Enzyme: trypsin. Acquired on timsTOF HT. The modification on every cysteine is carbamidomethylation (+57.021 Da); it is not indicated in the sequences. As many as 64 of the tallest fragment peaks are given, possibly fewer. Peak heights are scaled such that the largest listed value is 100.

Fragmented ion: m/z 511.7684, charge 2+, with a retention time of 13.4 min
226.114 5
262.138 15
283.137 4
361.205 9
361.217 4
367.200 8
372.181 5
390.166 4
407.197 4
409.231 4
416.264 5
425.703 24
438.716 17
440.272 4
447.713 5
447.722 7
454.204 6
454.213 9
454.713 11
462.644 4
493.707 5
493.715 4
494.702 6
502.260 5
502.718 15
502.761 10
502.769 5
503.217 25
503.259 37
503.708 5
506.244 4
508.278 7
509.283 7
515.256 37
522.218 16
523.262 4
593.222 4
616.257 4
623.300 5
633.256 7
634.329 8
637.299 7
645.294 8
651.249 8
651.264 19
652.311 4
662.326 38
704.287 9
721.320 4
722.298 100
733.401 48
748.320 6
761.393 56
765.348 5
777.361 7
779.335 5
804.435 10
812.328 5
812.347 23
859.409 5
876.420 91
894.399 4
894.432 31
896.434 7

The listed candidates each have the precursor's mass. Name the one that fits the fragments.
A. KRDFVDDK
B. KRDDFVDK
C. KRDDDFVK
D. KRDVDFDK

B, i.e. KRDDFVDK. Tally of matched b and y ions: 7 for A, 11 for B, 8 for C and 7 for D.

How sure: 99%
Matched peaks: 262.138 [y2], 361.205 [y3], 508.278 [y4], 623.300 [y5], 894.432 [y7], 447.722 [y7++], 515.256 [b4], 662.326 [b5], 761.393 [b6], 876.420 [b7], 438.716 [b7++], 645.294 [b5-NH3], 859.409 [b7-NH3], 634.329 [a5], 733.401 [a6], 502.761 [precursor-H2O++], 503.259 [precursor-NH3++]